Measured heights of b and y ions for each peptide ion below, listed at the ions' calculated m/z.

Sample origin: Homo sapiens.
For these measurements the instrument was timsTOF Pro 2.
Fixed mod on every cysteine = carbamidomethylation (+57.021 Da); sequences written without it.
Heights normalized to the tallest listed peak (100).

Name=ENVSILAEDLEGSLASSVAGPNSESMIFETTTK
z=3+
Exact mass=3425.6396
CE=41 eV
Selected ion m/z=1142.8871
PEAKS
Peak: 343.161 / 66 b3, Peak: 349.208 / 35 y3, Peak: 430.193 / 88 b4, Peak: 450.256 / 49 y4, Peak: 543.277 / 49 b5
Peak: 579.298 / 61 y5, Peak: 726.367 / 44 y6, Peak: 727.398 / 51 b7, Peak: 742.851 / 67 y13^2, Peak: 771.361 / 48 y14^2
Peak: 806.880 / 60 y15^2, Peak: 856.414 / 9 y16^2, Peak: 856.441 / 56 b8, Peak: 899.930 / 100 y17^2, Peak: 971.468 / 37 b9
Peak: 978.965 / 55 y19^2, Peak: 1057.523 / 49 y9, Peak: 1079.023 / 40 y21^2, Peak: 1107.533 / 73 y22^2, Peak: 1213.595 / 42 b11
Peak: 1270.616 / 59 b12, Peak: 1273.598 / 35 y11, Peak: 1286.110 / 9 y25^2, Peak: 1350.631 / 11 y26^2, Peak: 1386.150 / 31 y27^2
Peak: 1442.692 / 17 y28^2, Peak: 1484.694 / 46 y13, Peak: 1541.715 / 8 y14, Peak: 1612.752 / 38 y15

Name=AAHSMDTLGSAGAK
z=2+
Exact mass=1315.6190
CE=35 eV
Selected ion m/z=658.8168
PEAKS
Peak: 275.171 / 100 y3, Peak: 280.140 / 47 b3, Peak: 346.208 / 99 y4, Peak: 367.172 / 45 b4, Peak: 433.241 / 30 y5
Peak: 490.262 / 56 y6, Peak: 498.213 / 55 b5, Peak: 603.346 / 25 y7, Peak: 613.240 / 36 b6, Peak: 704.394 / 10 y8
Peak: 714.288 / 69 b7, Peak: 819.421 / 22 y9, Peak: 827.372 / 56 b8, Peak: 884.393 / 9 b9, Peak: 950.461 / 32 y10
Peak: 971.425 / 29 b10, Peak: 1037.493 / 40 y11, Peak: 1042.462 / 78 b11, Peak: 1174.552 / 33 y12

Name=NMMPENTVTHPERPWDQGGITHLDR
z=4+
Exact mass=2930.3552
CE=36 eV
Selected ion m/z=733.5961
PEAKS
Peak: 246.091 / 100 b2, Peak: 377.131 / 50 b3, Peak: 403.230 / 78 y3, Peak: 641.337 / 34 y5, Peak: 888.942 / 94 y15^2
Peak: 996.522 / 92 y9, Peak: 1007.996 / 40 y17^2, Peak: 1229.597 / 52 y21^2, Peak: 1394.681 / 47 y12

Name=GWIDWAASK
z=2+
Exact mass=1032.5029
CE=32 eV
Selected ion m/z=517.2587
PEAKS
Peak: 234.145 / 53 y2, Peak: 305.182 / 54 y3, Peak: 376.219 / 28 y4, Peak: 562.298 / 45 y5, Peak: 677.325 / 100 y6
Peak: 790.409 / 67 y7

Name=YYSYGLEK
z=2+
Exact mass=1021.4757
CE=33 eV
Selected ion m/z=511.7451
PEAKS
Peak: 276.155 / 100 y2, Peak: 327.134 / 72 b2, Peak: 389.239 / 38 y3, Peak: 446.261 / 40 y4, Peak: 609.324 / 30 y5
Peak: 696.356 / 64 y6, Peak: 859.420 / 7 y7

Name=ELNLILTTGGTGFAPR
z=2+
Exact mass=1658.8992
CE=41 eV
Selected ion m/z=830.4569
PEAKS
Peak: 272.172 / 14 y2, Peak: 343.209 / 11 y3, Peak: 357.177 / 100 b3, Peak: 470.261 / 65 b4, Peak: 490.277 / 29 y4
Peak: 547.299 / 23 y5, Peak: 583.345 / 24 b5, Peak: 648.346 / 24 y6, Peak: 696.429 / 17 b6, Peak: 705.368 / 25 y7
Peak: 762.389 / 51 y8, Peak: 797.477 / 14 b7, Peak: 863.437 / 43 y9, Peak: 898.524 / 9 b8, Peak: 964.485 / 67 y10
Peak: 1077.569 / 47 y11, Peak: 1190.653 / 10 y12, Peak: 1303.737 / 16 y13, Peak: 1417.780 / 17 y14

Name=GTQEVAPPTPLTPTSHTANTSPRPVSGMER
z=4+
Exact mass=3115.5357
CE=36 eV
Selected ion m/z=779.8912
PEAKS
Peak: 416.178 / 82 b4, Peak: 515.246 / 42 b5, Peak: 558.285 / 51 y10^2, Peak: 586.283 / 39 b6, Peak: 701.349 / 76 y13^2
Peak: 863.918 / 77 y16^2, Peak: 962.968 / 100 y18^2, Peak: 1330.653 / 37 y12

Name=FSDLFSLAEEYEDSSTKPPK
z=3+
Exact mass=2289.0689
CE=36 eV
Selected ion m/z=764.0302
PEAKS
Peak: 341.218 / 50 y3, Peak: 350.135 / 57 b3, Peak: 463.219 / 36 b4, Peak: 570.361 / 47 y5, Peak: 576.283 / 68 y10^2
Peak: 610.287 / 53 b5, Peak: 640.804 / 41 y11^2, Peak: 657.393 / 24 y6, Peak: 740.844 / 80 y13^2, Peak: 744.425 / 53 y7
Peak: 797.386 / 46 y14^2, Peak: 840.902 / 33 y15^2, Peak: 859.452 / 34 y8, Peak: 881.440 / 32 b8, Peak: 914.436 / 53 y16^2
Peak: 970.978 / 65 y17^2, Peak: 988.495 / 55 y9, Peak: 1028.491 / 100 y18^2, Peak: 1072.007 / 46 y19^2, Peak: 1072.489 / 59 b19^2
Peak: 1139.526 / 33 b10, Peak: 1151.558 / 59 y10, Peak: 1280.600 / 86 y11, Peak: 1409.643 / 31 y12, Peak: 1480.680 / 37 y13